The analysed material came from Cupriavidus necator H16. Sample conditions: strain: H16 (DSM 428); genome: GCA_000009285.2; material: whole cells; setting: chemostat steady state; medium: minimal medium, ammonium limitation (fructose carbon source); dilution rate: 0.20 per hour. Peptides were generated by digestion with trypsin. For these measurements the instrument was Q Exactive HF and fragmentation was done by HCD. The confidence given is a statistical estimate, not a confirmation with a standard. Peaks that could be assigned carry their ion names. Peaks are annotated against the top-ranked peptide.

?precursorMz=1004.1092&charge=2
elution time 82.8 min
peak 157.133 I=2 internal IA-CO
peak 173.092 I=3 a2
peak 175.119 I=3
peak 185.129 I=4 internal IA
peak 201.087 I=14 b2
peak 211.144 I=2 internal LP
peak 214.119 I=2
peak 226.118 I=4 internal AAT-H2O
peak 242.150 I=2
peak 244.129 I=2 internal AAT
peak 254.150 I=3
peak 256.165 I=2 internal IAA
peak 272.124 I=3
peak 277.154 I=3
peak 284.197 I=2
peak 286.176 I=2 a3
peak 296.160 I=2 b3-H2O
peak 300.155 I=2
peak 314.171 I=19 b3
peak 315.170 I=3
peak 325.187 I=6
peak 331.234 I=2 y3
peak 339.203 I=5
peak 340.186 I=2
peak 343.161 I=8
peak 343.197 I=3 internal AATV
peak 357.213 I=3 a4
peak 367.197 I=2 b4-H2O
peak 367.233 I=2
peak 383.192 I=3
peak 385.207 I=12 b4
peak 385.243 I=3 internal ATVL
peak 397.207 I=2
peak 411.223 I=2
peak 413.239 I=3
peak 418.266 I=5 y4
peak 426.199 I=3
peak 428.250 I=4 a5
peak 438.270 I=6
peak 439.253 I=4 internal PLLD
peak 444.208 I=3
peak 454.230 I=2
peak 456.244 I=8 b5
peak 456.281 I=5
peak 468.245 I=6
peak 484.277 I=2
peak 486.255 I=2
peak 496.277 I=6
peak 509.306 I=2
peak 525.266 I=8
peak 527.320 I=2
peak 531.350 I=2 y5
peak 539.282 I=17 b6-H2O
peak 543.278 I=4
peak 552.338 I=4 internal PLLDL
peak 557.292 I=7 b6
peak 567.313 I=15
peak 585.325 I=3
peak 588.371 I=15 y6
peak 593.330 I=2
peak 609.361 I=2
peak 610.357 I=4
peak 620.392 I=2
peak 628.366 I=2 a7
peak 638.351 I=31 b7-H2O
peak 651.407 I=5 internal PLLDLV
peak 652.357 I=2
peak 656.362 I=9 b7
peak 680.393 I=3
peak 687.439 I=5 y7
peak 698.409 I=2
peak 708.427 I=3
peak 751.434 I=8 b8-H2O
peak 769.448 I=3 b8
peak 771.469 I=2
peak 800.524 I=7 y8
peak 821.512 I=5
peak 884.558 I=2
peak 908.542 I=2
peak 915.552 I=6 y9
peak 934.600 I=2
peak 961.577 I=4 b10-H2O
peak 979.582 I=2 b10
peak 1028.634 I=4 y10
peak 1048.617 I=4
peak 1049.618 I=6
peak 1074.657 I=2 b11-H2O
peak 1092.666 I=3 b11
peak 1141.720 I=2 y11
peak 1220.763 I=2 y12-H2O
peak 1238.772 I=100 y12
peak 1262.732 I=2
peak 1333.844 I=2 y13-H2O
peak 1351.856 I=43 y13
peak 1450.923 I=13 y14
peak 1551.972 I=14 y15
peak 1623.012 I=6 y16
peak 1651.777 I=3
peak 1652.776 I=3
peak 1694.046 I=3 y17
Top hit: AEIAATVLPLLDLVGLSALK
Match confidence: very strong, 99%
Chemical formula: C93H163N21O27
Precursor error: +0.6 ppm
Share of listed intensity explained: 71%
Bond coverage: 16 of 19
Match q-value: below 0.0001
Protein: Methionine import ATP-binding protein MetN (metN, Q0KDG3)
Residues: 115-134
Taxon: Cupriavidus necator
Observed mass: 2006.204 Da